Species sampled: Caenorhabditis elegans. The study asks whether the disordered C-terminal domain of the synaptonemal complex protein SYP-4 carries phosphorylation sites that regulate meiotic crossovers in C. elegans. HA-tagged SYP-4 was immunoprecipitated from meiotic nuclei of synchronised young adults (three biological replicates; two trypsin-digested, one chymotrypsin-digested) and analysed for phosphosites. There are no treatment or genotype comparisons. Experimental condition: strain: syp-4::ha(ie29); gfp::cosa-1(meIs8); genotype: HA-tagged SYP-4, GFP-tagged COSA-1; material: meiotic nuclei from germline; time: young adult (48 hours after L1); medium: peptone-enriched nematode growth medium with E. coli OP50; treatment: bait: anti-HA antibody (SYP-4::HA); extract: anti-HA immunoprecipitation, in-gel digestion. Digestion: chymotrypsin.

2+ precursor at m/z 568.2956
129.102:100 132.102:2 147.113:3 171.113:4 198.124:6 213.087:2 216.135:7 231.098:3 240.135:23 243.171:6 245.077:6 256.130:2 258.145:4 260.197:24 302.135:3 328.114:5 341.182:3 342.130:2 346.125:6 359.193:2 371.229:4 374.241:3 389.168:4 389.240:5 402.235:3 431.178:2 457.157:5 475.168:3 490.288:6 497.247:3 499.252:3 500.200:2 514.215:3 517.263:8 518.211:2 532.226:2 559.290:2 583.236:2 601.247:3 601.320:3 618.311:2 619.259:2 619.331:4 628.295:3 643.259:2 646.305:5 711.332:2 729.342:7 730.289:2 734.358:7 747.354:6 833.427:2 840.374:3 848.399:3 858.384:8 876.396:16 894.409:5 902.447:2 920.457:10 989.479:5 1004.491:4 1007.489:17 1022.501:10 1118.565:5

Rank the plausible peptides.
KSSVDETEKL
Reliability: 99%
Other candidates: none

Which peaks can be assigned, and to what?
132.10 y1; 198.12 b2-18; 213.09 internal ET-18; 216.14 b2; 231.10 internal ET; 240.14 internal EK-18; 243.17 y2-17; 245.08 internal DE; 258.15 internal EK; 260.20 y2; 302.14 internal SVD; 328.11 internal DET-18; 341.18 internal TEK-18; 346.13 internal DET; 359.19 internal TEK; 371.23 y3-18; 374.24 a4; 389.17 internal SSVD; 389.24 y3; 402.24 b4; 431.18 internal SVDE; 475.17 internal DETE; 490.29 y4; 499.25 b5-18; 517.26 b5; 559.29 parent-18^2; 601.32 y5-18; 618.31 a6; 619.33 y5; 628.30 b6-18; 646.31 b6; 729.34 b7-18; 734.36 y6; 747.35 b7; 833.43 y7; 848.40 a8; 858.38 b8-18; 876.40 b8; 902.45 y8-18; 920.46 y8; 989.48 y9-18; 1004.49 b9; 1007.49 y9

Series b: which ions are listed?
b2, b4, b5, b6, b7, b8 and b9.

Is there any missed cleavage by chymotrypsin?
Missed cleavages: none.

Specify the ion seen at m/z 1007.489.
The annotation at m/z 1007.489 is y9, which stands for the last 9 residues (SSVDETEKL), charge 1+.

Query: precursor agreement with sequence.
Theoretical m/z 568.2957; mass error -0.2 ppm.